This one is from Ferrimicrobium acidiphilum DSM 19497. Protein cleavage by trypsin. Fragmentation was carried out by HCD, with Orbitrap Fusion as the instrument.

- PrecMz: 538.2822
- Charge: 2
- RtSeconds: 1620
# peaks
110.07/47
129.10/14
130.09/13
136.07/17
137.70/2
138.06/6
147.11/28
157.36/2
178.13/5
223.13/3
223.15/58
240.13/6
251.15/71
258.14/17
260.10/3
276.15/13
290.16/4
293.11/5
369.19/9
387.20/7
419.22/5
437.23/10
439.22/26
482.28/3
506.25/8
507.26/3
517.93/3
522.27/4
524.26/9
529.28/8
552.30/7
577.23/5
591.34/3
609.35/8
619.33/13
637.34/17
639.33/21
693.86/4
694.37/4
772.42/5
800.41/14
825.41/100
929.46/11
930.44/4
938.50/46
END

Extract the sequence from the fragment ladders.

Precursor (2+) at m/z 538.2822: neutral mass 1074.550 Da.

y ions read from the C-terminal end; the starting point is water plus a proton (19.018):
y1 147.11: +128.09 = K
y2 276.15: +129.04 = E
y3 439.22: +163.07 = Y
y4 552.30: +113.08 = L/I
y5 639.33: +87.03 = S
y6 825.41: +186.08 = W
y7 938.50: +113.09 = L/I
Remainder from the last y ion to MH+: 137.06 = H

Reading from the N-terminal end, the b series starts at a proton (1.007):
b2 251.15: +250.14 = tentatively H + L/I, order unknown
b3 437.23: +186.08 = W
b4 524.26: +87.03 = S
b5 637.34: +113.08 = L/I
b6 800.41: +163.07 = Y
b7 929.46: +129.05 = E
Spacing between the final b ion and MH+ minus water: 128.09 = K

Peptide match HLWSIYEK; calc. mass 1074.550 Da. The masses do not tell L from I, so that choice is not read from the ladders.

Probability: 0.99
Assignments:
- H immonium, 110.07
- y1-H2O, 129.10
- y1-NH3, 130.09
- Y immonium, 136.07
- y1, 147.11
- a2, 223.15
- b2, 251.15
- y2-H2O, 258.14
- y2, 276.15
- YE internal, 293.11
- LWS-H2O internal, 369.19
- LWS internal, 387.20
- b3-H2O, 419.22
- b3, 437.23
- y3, 439.22
- b4-H2O, 506.25
- b4, 524.26
- precursor-H2O++, 529.28
- y4, 552.30
- a5, 609.35
- b5-H2O, 619.33
- b5, 637.34
- y5, 639.33
- a6, 772.42
- b6, 800.41
- y6, 825.41
- b7, 929.46
- y7, 938.50